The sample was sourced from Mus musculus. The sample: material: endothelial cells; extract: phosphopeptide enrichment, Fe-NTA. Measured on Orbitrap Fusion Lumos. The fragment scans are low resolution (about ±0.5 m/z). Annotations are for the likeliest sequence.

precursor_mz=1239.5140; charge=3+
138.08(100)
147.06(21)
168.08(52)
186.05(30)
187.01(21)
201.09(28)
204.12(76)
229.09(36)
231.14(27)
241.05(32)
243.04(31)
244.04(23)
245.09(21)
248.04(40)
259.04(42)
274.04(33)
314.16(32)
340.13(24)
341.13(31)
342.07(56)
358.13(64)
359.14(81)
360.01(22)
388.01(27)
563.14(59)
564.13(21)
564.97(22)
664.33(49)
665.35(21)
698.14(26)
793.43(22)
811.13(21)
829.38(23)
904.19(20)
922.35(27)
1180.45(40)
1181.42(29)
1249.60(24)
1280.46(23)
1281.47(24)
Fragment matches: none
Leading candidate: no confident match
Precursor neutral mass: 3715.520 Da